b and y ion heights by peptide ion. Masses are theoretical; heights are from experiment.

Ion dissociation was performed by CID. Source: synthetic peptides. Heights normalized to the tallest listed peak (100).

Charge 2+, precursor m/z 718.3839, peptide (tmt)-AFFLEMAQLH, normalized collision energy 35
269.161,"12" [y(2)] 301.207,"3" [b(1)]
397.219,"3" [y(3)] 448.276,"4" [b(2)]
468.257,"5" [y(4)] 595.344,"9" [b(3)]
599.297,"15" [y(5)] 708.428,"19" [b(4)]
728.340,"2" [y(6)] 837.471,"77" [b(5)]
841.424,"3" [y(7)] 968.511,"28" [b(6)]
988.492,"5" [y(8)] 1039.548,"33" [b(7)]
1135.560,"5" [y(9)] 1167.607,"77" [b(8)]
1280.691,"100" [b(9)]

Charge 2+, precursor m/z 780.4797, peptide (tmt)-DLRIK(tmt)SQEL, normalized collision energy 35
345.197,"2" [b(1)] 542.866,"2" [b(5)(2+)]
551.843,"7" [y(7)(2+)] 608.385,"100" [y(8)(2+)]
650.411,"3" [b(7)(2+)] 714.932,"17" [b(8)(2+)]
833.493,"1" [y(5)] 946.577,"2" [y(6)]
1215.762,"3" [y(8)]

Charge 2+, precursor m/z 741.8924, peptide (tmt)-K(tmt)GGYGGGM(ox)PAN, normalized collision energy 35
301.151,"4" [y(3)] 518.303,"4" [b(7)(2+)]
587.428,"3" [b(1)] 591.821,"24" [b(8)(2+)]
619.250,"3" [y(7)] 640.347,"3" [b(9)(2+)]
644.450,"11" [b(2)] 675.866,"28" [b(10)(2+)]
701.471,"100" [b(3)] 864.534,"3" [b(4)]
921.556,"1" [b(5)] 1035.599,"2" [b(7)]
1182.634,"8" [b(8)]

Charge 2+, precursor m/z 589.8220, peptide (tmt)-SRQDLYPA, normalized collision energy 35
187.108,"19" [y(2)] 350.171,"8" [y(3)]
358.698,"75" [b(4)(2+)] 415.240,"33" [b(5)(2+)]
431.725,"2" [y(7)(2+)] 473.303,"3" [b(2)]
496.772,"100" [b(6)(2+)] 545.298,"17" [b(7)(2+)]
716.389,"12" [b(4)] 829.473,"13" [b(5)]
992.536,"48" [b(6)]

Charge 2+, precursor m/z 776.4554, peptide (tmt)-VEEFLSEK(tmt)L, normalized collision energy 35
329.239,"17" [b(1)] 458.281,"20" [b(2)]
489.360,"34" [y(2)] 547.818,"3" [y(7)(2+)]
587.324,"37" [b(3)] 612.340,"1" [y(8)(2+)]
618.402,"12" [y(3)] 705.434,"37" [y(4)]
710.908,"100" [b(8)(2+)] 734.392,"29" [b(4)]
818.518,"17" [y(5)] 847.476,"26" [b(5)]
934.508,"9" [b(6)] 965.587,"30" [y(6)]
1063.551,"26" [b(7)] 1094.630,"23" [y(7)]
1223.672,"33" [y(8)]

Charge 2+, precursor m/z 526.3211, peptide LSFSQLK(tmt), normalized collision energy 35
201.123,"2" [b(2)] 348.192,"2" [b(3)]
352.729,"2" [y(4)(2+)] 376.276,"100" [y(1)]
426.263,"43" [y(5)(2+)] 435.224,"8" [b(4)]
469.779,"7" [y(6)(2+)] 489.360,"67" [y(2)]
563.282,"20" [b(5)] 617.418,"25" [y(3)]
676.366,"27" [b(6)] 704.450,"22" [y(4)]
851.519,"6" [y(5)]

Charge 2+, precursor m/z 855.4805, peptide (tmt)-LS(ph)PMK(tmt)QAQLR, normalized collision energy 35
288.203,"1" [y(2)] 343.254,"7" [b(1)]
416.262,"3" [y(3)] 487.299,"9" [y(4)]
510.253,"11" [b(2)] 600.858,"19" [y(8)(2+)]
612.335,"2" [b(6)(2+)] 615.357,"13" [y(5)]
647.853,"2" [b(7)(2+)] 684.357,"4" [y(9)(2+)]
711.883,"4" [b(8)(2+)] 738.346,"6" [b(4)]
768.425,"8" [b(9)(2+)] 972.615,"9" [y(6)]
1095.604,"9" [b(5)] 1103.656,"1" [y(7)]
1200.708,"100" [y(8)] 1223.662,"6" [b(6)]
1294.699,"3" [b(7)] 1367.707,"2" [y(9)]
1422.758,"1" [b(8)] 1535.842,"4" [b(9)]

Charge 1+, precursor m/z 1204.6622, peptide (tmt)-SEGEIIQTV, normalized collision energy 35
446.245,"10" [b(2)] 503.266,"5" [b(3)]
632.309,"62" [b(4)] 745.393,"91" [b(5)]
858.477,"98" [b(6)] 986.536,"100" [b(7)]
1087.583,"51" [b(8)]

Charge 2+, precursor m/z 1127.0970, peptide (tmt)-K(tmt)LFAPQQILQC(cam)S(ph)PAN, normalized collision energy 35
587.428,"24" [b(1)] 628.180,"5" [y(5)]
636.397,"15" [b(7)(2+)] 692.939,"35" [b(8)(2+)]
700.512,"19" [b(2)] 749.482,"34" [b(9)(2+)]
756.238,"3" [y(6)] 813.511,"97" [b(10)(2+)]
847.581,"54" [b(3)] 869.322,"12" [y(7)]
893.526,"37" [b(11)(2+)] 918.618,"100" [b(4)]
977.025,"10" [b(12)(2+)] 982.406,"5" [y(8)]
1015.670,"9" [b(5)] 1025.552,"8" [b(13)(2+)]
1061.070,"82" [b(14)(2+)] 1110.465,"27" [y(9)]
1143.729,"15" [b(6)] 1238.524,"7" [y(10)]
1271.788,"18" [b(7)] 1335.576,"28" [y(11)]
1384.872,"50" [b(8)] 1406.613,"13" [y(12)]
1497.956,"52" [b(9)] 1553.682,"4" [y(13)]
1626.014,"42" [b(10)] 1666.766,"4" [y(14)]
1786.045,"2" [b(11)]

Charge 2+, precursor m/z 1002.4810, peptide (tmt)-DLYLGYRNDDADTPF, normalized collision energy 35
345.197,"4" [b(1)] 458.281,"3" [b(2)]
555.811,"1" [b(7)(2+)] 612.832,"2" [b(8)(2+)]
621.345,"7" [b(3)] 670.346,"15" [b(9)(2+)]
692.312,"2" [y(12)(2+)] 727.859,"22" [b(10)(2+)]
734.429,"6" [b(4)] 763.378,"3" [b(11)(2+)]
780.305,"1" [y(7)] 791.450,"3" [b(5)]
820.891,"100" [b(12)(2+)] 830.386,"2" [y(14)(2+)]
871.415,"25" [b(13)(2+)] 919.942,"14" [b(14)(2+)]
954.513,"7" [b(6)] 1050.449,"1" [y(9)]
1110.615,"2" [b(7)] 1270.533,"3" [y(11)]
1339.684,"3" [b(9)] 1383.618,"2" [y(12)]
1454.711,"1" [b(10)] 1546.681,"2" [y(13)]
1640.775,"2" [b(12)] 1659.765,"3" [y(14)]
1741.823,"3" [b(13)]

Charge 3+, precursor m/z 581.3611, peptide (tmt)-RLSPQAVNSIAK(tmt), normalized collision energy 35
293.697,"2" [b(3)(2+)] 342.224,"2" [b(4)(2+)]
376.276,"24" [y(1)] 386.271,"2" [b(1)]
406.253,"23" [b(5)(2+)] 441.772,"55" [b(6)(2+)]
447.313,"100" [y(2)] 491.306,"68" [b(7)(2+)]
499.355,"3" [b(2)] 548.327,"45" [b(8)(2+)]
560.397,"31" [y(3)] 586.387,"2" [b(3)]
591.843,"59" [b(9)(2+)] 647.429,"32" [y(4)]
648.385,"57" [b(10)(2+)] 683.904,"24" [b(11)(2+)]
761.472,"40" [y(5)] 811.499,"5" [b(5)]
860.540,"5" [y(6)] 882.536,"13" [b(6)]
931.577,"2" [y(7)] 981.604,"10" [b(7)]
1095.647,"2" [b(8)] 1182.679,"2" [b(9)]

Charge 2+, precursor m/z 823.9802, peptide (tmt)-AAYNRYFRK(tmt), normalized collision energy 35
301.207,"9" [b(1)] 372.244,"8" [b(2)]
376.276,"100" [y(1)] 403.230,"3" [b(5)(2+)]
484.761,"4" [b(6)(2+)] 499.809,"2" [y(5)(2+)]
532.377,"8" [y(2)] 535.308,"11" [b(3)]
556.830,"3" [y(6)(2+)] 558.295,"6" [b(7)(2+)]
636.346,"99" [b(8)(2+)] 638.362,"14" [y(7)(2+)]
649.351,"13" [b(4)] 673.880,"8" [y(8)(2+)]
679.445,"14" [y(3)] 805.452,"76" [b(5)]
842.509,"17" [y(4)] 968.515,"4" [b(6)]
998.610,"7" [y(5)] 1112.653,"2" [y(6)]
1115.583,"10" [b(7)] 1271.685,"62" [b(8)]
1275.716,"2" [y(7)] 1346.753,"3" [y(8)]

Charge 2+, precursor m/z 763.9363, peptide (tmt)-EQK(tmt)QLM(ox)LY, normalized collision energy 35
359.213,"8" [b(1)] 442.201,"2" [y(3)]
487.271,"23" [b(2)] 520.804,"1" [y(6)(2+)]
543.340,"44" [b(5)(2+)] 555.285,"1" [y(4)]
584.833,"43" [y(7)(2+)] 616.857,"65" [b(6)(2+)]
673.399,"100" [b(7)(2+)] 683.343,"2" [y(5)]
844.529,"5" [b(3)] 972.588,"6" [b(4)]
1040.601,"4" [y(6)] 1085.672,"8" [b(5)]
1168.660,"8" [y(7)]